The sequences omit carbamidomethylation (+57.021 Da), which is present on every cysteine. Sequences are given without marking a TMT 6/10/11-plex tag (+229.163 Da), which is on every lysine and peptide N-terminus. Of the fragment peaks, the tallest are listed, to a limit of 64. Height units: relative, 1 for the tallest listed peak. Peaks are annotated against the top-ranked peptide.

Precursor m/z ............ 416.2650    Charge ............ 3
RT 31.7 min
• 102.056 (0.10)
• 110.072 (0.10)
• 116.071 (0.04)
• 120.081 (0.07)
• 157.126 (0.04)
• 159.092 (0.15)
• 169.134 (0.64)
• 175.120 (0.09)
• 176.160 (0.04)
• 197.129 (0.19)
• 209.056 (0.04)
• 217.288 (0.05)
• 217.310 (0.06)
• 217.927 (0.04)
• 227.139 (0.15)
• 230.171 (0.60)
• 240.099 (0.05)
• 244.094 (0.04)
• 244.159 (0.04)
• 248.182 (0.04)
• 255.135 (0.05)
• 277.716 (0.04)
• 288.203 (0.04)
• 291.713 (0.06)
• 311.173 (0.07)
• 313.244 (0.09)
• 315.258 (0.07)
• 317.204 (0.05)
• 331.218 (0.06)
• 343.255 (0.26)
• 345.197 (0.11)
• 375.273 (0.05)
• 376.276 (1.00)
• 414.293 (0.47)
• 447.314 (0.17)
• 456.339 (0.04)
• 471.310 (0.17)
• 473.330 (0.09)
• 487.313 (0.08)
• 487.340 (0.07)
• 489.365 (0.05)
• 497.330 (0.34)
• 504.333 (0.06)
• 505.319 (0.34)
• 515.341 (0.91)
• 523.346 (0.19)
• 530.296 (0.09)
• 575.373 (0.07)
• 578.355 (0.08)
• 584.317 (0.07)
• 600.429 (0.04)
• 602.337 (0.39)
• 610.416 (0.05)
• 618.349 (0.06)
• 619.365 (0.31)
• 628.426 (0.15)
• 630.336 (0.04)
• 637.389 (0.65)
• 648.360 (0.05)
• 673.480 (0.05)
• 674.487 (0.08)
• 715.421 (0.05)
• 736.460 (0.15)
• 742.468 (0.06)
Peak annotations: 376.276 is y1 +K | 505.319 is y2 +E | 619.365 is y3 +N | 343.255 is b1 +L | 414.293 is b2 +A | 515.341 is b3 +T | 628.426 is b4 +L | 742.468 is b5 +N | 487.313 is y2-18 | 244.159 is y2-18^2 | 602.337 is y3-17 | 715.421 is y4-17 | 497.330 is b3-18 | 610.416 is b4-18 | 315.258 is a1 | 600.429 is a4 | 244.094 is int. NE | 102.056 is E immonium | 230.171 is cleaved tag
Sequence: LATLNEK
Reliability: 99%
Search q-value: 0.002
Organism: Rattus norvegicus
Residues whose order the peaks leave open: none

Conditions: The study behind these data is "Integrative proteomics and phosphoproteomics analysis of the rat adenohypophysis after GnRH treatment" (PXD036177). The sample was sourced from Rattus norvegicus. Recorded for this sample: material: adenohypophysis; multiplexed conditions: negative control and GnRH (gonadorelin) treated. The digesting enzyme was trypsin. Instrument: Q Exactive HF; fragmentation: HCD.